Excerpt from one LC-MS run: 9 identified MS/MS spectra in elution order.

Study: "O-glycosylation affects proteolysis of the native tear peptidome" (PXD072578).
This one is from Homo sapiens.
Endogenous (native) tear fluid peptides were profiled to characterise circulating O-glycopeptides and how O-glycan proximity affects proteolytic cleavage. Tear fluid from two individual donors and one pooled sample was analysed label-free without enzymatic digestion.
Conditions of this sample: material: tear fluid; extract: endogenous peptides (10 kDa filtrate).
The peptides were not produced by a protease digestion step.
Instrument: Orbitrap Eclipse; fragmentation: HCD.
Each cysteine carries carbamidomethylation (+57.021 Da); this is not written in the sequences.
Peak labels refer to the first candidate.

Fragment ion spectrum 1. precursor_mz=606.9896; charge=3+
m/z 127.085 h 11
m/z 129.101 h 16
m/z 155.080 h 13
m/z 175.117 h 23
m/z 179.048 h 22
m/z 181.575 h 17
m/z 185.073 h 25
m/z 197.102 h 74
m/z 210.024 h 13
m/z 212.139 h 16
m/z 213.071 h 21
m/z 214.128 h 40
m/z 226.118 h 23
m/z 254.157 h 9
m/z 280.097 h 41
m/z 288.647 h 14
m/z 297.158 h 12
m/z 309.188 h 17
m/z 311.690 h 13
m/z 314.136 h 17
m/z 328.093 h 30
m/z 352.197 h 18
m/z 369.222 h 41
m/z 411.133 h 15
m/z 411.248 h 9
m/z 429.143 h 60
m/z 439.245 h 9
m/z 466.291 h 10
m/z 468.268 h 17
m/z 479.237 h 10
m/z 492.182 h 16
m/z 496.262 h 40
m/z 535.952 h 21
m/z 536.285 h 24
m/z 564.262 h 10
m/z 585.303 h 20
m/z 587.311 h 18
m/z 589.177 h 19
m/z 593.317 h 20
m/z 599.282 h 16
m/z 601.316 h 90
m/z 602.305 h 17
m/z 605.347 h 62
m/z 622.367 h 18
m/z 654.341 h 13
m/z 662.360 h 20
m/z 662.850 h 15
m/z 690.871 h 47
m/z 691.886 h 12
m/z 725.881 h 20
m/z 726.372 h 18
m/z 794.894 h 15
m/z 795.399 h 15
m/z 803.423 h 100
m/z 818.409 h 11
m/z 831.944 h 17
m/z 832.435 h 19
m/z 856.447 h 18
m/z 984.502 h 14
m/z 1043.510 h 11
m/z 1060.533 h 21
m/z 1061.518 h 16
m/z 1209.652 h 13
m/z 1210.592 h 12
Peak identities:
175.117,y1
369.222,y3
622.367,y5
311.690,y5++
662.360,y12++
690.871,y13++
803.423,y15++
535.952,y15+++
214.128,b2
439.245,b4
496.262,b5
593.317,b6
297.158,b6++
1060.533,b11
725.881,b14++
352.197,y3-NH3
605.347,y5-NH3
856.447,y8-NH3
984.502,y9-NH3
794.894,y15-NH3++
197.102,b2-NH3
479.237,b5-NH3
288.647,b6-NH3++
1043.510,b11-NH3
411.248,a4
468.268,a5
601.316,prec-NH3+++
127.085,internal GP-CO
155.080,internal GP
226.118,internal PQ
536.285,y15+++ isotope
795.399,y15-NH3++ isotope
Sequence: GRPQGPPQQGGHPRPPR, probability 99%
Error: -2.2 ppm
Cleavages seen: 8 of 16
Order taken from the database: G1-R2, P3-Q4, P7-G11, P13-R14

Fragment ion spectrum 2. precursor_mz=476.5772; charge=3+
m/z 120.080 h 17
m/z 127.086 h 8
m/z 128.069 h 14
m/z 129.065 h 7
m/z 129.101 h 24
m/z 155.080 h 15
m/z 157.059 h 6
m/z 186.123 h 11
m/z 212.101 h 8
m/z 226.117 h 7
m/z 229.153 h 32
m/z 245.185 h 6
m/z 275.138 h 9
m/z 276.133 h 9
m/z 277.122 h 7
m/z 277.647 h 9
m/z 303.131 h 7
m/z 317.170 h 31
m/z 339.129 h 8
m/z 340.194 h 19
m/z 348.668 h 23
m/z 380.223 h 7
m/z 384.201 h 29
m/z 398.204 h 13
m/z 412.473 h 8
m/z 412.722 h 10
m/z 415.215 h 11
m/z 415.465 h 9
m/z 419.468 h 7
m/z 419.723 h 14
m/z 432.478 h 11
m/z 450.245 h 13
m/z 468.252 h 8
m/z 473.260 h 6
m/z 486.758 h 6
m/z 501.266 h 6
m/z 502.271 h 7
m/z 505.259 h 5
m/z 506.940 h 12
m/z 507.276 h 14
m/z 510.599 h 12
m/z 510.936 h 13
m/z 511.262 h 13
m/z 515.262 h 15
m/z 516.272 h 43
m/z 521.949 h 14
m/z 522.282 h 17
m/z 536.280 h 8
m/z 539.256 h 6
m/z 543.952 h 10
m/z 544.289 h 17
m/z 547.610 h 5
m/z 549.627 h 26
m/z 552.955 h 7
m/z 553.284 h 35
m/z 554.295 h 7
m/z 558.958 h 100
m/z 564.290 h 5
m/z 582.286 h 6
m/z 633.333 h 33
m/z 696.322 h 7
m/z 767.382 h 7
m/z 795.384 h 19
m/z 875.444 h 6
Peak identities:
536.280,y5
633.333,y6
317.170,y6++
129.065,b2
582.286,b6
696.322,b8
348.668,b8++
795.384,b9
398.204,b9++
276.133,y2-H2O
277.122,y2-NH3
415.215,y9-NH3++
120.080,b3-H2O++
212.101,internal PGG
340.194,internal PGGK
468.252,internal PGGKQ
Sequence: AGKGMHGGVPGGKQF, probability 90%
Error: -2.9 ppm
Cleavages seen: 5 of 14
Order taken from the database: A1-G2, K3-H6, G11-F15

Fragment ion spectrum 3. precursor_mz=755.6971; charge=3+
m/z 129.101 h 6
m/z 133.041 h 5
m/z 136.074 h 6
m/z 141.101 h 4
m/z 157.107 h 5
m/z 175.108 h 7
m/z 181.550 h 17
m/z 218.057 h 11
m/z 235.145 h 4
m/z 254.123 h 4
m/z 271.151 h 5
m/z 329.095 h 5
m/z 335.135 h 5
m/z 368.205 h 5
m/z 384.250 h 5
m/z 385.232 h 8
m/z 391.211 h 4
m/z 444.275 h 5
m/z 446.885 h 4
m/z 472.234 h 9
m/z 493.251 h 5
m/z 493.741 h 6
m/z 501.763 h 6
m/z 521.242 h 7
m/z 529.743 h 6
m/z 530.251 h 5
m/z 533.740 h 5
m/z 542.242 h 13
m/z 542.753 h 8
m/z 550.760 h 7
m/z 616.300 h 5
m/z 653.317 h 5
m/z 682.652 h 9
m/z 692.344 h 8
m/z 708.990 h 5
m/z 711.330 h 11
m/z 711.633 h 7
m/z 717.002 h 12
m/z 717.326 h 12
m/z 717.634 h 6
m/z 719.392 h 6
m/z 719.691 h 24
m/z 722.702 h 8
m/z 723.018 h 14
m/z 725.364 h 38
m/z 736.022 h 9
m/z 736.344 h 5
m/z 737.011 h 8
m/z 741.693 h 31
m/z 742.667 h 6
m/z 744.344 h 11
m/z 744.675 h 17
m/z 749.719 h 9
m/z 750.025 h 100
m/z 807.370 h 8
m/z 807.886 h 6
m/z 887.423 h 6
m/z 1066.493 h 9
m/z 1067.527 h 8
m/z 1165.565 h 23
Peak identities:
175.108,y2
335.135,y3
1066.493,y9
1165.565,y10
271.151,b2
493.251,b7++
550.760,b8++
254.123,b2-NH3
542.242,b8-NH3++
750.025,prec-NH3+++
133.041,immonium C(cam)
136.074,immonium Y
Sequence: RNRCQNRDVRQYVQGCGV, probability 90%
Error: -3.0 ppm
Cleavages seen: 6 of 17
Order taken from the database: R1-N2, R3-R7, R10-G15, G17-V18

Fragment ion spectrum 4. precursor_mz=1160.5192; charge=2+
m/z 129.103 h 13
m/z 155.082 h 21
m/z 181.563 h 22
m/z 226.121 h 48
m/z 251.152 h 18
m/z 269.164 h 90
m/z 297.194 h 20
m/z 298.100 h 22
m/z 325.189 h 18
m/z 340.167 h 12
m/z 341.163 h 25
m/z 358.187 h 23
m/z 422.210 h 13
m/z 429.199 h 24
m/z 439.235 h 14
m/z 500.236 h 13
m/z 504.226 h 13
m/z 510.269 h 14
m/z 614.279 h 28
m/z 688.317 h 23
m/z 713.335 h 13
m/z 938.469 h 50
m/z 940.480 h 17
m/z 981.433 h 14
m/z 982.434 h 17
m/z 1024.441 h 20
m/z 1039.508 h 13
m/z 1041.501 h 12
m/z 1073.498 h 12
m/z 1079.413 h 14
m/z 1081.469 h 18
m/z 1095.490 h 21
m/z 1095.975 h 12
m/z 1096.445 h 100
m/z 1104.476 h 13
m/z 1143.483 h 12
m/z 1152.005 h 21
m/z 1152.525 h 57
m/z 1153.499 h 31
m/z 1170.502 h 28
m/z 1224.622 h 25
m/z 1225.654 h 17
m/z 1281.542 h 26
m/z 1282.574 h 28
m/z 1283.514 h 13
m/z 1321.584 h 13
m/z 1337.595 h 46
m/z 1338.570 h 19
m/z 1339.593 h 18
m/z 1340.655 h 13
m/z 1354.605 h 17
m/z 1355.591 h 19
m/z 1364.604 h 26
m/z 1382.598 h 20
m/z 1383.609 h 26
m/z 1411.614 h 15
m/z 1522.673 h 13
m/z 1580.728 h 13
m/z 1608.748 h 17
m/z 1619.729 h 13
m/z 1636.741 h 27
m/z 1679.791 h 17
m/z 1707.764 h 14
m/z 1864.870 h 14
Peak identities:
269.164,y2
429.199,y3
500.236,y4
614.279,y5
713.335,y6
938.469,y9
1039.508,y10
1224.622,y12
358.187,b3
1096.445,b8
1281.542,b10
1382.598,b11
251.152,y2-H2O
340.167,b3-H2O
341.163,b3-NH3
504.226,b4-NH3
1079.413,b8-NH3
1364.604,b11-H2O
1354.605,a11
1152.005,prec-NH3++
226.121,internal PGA
325.189,internal PGAV
439.235,internal PGAVN
510.269,internal PGAVNA
1383.609,b11 isotope
Sequence: NSRYWCNDGKTPGAVNACHL, probability 90%
Error: -1.5 ppm
Cleavages seen: 9 of 19
Order taken from the database: N1-R3, Y4-D8, G9-K10, P12-A14, H19-L20

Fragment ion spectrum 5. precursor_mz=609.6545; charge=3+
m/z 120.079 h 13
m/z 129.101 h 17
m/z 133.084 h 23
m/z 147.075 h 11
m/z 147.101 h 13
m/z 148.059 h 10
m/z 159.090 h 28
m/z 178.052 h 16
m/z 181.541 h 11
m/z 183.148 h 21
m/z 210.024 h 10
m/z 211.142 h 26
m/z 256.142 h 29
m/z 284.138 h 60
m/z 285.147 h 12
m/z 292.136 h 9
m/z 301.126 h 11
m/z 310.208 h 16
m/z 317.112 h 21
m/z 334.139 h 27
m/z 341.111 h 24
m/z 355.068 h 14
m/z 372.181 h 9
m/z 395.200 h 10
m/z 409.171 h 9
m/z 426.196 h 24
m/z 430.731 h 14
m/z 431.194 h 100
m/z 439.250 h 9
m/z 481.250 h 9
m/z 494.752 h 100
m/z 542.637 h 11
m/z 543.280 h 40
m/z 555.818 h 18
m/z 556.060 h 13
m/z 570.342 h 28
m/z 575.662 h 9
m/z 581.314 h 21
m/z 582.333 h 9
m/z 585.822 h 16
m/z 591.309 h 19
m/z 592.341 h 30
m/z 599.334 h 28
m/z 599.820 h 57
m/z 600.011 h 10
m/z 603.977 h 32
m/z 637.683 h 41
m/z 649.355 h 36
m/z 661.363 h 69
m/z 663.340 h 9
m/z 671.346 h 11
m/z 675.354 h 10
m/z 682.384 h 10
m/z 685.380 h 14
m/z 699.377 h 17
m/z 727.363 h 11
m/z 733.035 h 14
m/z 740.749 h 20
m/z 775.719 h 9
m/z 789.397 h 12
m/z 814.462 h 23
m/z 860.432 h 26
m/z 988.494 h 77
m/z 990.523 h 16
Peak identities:
148.059,y1
334.139,y2
431.194,y3
789.397,b7
395.200,b7++
860.432,b8
988.494,b9
494.752,b9++
543.280,b10++
599.820,b11++
649.355,b12++
591.309,b11-NH3++
603.977,prec-NH3+++
159.090,immonium W
Sequence: HVQHSSLAQPLVVPWE, probability 99%
Error: -3.2 ppm
Cleavages seen: 9 of 15
Order taken from the database: H1-L7

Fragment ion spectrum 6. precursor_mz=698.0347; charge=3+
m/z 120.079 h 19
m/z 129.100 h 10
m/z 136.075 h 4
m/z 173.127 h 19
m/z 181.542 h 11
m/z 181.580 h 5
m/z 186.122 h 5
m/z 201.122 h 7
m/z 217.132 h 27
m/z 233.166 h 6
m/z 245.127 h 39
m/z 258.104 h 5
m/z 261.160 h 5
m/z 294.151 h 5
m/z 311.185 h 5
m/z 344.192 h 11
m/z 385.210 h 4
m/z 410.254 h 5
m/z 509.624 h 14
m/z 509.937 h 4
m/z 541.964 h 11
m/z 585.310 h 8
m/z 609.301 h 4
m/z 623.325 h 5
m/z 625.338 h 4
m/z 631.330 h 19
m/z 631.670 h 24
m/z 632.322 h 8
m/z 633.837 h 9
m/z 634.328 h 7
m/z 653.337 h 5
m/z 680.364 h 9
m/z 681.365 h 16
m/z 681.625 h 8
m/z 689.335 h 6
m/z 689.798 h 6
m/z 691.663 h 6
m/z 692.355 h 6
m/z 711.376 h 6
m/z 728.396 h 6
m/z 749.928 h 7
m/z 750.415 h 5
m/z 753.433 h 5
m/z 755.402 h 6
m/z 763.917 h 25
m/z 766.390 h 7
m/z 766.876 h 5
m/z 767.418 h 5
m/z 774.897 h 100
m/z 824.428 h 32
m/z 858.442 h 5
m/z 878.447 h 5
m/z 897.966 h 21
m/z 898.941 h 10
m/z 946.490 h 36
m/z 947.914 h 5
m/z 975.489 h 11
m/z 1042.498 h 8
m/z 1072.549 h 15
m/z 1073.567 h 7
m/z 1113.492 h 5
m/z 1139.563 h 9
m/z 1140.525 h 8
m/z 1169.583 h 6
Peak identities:
1042.498,y9
1139.563,y10
774.897,y14++
824.428,y15++
897.966,y16++
946.490,y17++
631.330,y17+++
201.122,b2
766.390,y14-NH3++
680.364,b7-H2O
173.127,a2
692.355,prec-NH3+++
120.079,immonium F
631.670,y17+++ isotope
Sequence: SLPFVPGRVPPSSFSRFSQ, probability 90%
Error: -3.8 ppm
Cleavages seen: 6 of 18
Order taken from the database: S1-L2, P6-V9, P11-Q19

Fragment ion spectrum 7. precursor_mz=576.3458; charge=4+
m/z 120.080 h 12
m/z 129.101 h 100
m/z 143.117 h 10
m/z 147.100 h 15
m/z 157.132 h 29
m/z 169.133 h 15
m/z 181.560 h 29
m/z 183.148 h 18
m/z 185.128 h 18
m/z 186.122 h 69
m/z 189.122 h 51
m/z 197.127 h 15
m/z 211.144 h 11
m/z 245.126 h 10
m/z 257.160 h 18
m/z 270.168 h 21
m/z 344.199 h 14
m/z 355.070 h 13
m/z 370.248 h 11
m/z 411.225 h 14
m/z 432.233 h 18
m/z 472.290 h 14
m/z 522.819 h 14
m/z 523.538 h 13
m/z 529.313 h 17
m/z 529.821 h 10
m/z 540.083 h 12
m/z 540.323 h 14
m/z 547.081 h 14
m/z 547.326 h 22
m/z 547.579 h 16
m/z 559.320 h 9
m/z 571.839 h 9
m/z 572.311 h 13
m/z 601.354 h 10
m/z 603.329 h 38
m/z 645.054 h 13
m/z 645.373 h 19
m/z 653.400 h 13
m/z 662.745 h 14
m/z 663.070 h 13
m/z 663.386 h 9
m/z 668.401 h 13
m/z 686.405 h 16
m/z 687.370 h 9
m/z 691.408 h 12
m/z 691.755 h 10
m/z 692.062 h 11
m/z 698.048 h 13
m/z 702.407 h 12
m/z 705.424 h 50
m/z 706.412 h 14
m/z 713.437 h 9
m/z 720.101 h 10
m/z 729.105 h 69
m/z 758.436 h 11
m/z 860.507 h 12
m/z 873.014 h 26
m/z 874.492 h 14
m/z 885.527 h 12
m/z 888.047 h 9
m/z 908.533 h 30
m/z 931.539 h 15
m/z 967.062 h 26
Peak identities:
189.122,y2
874.492,y8
967.062,y17++
645.054,y17+++
185.128,b2
370.248,b4
713.437,b7
888.047,b16++
705.424,b19+++
729.105,b20+++
860.507,y15-NH3++
157.132,a2
571.839,prec-H2O++++
257.160,internal AGK
344.199,internal PVF
411.225,internal APLE
472.290,internal KPVF
120.080,immonium F
Sequence: LAGKPVFKFQLAKFKAPLEAV, probability 90%
Error: -3.1 ppm
Cleavages seen: 7 of 20
Order taken from the database: L1-A2, G3-K4, P5-F7, K8-K13, F14-A16, P17-E19

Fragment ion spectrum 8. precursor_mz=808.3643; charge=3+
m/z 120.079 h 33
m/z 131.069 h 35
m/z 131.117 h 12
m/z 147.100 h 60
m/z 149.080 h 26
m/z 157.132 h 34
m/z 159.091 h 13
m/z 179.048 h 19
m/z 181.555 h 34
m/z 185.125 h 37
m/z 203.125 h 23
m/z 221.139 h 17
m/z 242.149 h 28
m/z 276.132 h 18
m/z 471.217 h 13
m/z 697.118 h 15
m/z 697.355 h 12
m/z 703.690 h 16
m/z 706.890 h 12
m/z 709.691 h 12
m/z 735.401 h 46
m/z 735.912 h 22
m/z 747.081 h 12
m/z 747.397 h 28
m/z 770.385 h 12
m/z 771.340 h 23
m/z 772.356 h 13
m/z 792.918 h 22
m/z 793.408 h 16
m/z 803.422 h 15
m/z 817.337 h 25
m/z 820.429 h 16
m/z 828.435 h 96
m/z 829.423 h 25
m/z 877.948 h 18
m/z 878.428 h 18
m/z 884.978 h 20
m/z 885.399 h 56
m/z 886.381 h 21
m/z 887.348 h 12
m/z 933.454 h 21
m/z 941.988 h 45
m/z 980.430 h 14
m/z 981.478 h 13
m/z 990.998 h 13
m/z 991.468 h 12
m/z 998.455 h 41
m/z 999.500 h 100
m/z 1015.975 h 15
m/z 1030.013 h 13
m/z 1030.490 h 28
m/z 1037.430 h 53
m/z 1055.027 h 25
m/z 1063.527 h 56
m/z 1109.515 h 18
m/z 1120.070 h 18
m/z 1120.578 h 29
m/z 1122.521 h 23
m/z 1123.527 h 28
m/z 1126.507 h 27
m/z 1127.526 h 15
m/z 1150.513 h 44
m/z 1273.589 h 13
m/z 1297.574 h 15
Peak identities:
179.048,y1
998.455,y7
1126.507,y8
1273.589,y9
817.337,b8
1037.430,b10
1150.513,b11
1297.574,b12
980.430,y7-H2O
1122.521,a11
120.079,immonium F
159.091,immonium W
1123.527,a11 isotope
Sequence: NAGDRSTDYGIFQINSRYWC, probability 90%
Error: -2.1 ppm
Cleavages seen: 6 of 19
Order taken from the database: N1-D8, Y9-G10, I14-W19

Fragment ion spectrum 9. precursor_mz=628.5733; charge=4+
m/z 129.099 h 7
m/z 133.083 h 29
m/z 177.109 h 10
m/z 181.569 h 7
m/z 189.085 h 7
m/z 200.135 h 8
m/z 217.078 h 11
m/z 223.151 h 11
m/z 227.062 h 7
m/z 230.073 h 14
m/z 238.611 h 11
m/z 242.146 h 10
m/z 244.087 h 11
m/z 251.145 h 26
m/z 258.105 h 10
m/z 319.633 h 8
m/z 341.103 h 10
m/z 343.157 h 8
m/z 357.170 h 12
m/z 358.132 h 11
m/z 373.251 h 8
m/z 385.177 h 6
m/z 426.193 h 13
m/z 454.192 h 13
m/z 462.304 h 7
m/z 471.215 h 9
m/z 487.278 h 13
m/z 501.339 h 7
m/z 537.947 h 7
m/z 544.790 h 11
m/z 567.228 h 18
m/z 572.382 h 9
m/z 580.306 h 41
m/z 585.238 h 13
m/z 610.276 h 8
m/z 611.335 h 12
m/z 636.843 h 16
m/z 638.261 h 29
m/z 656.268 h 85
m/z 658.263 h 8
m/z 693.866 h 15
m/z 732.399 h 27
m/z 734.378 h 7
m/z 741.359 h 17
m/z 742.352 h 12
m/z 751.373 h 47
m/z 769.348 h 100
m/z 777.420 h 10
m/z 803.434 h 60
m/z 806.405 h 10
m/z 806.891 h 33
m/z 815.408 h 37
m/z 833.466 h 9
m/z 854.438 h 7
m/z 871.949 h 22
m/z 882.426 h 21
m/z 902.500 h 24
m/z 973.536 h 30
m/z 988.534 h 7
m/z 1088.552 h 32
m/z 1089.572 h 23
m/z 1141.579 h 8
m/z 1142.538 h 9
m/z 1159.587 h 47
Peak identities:
373.251,y3
501.339,y4
572.382,y5
732.399,y6
803.434,y7
902.500,y8
973.536,y9
487.278,y9++
544.790,y10++
580.306,y11++
636.843,y12++
693.866,y13++
751.373,y14++
815.408,y15++
871.949,y16++
251.145,b2
585.238,b5
656.268,b6
769.348,b7
385.177,b7++
882.426,b8
1141.579,y11-H2O
806.405,y15-H2O++
806.891,y15-NH3++
567.228,b5-H2O
638.261,b6-H2O
319.633,b6-H2O++
223.151,a2
741.359,a7
854.438,a8
242.146,internal AVA
258.105,internal ADA
343.157,internal DNI
357.170,internal LQD
358.132,internal QDN
471.215,internal LQDN
Sequence: HLSCSALLQDNIADAVACAKRVV, probability 90%
Error: -3.7 ppm
Cleavages seen: 17 of 22
Order taken from the database: H1-L2, S3-S5, R21-V23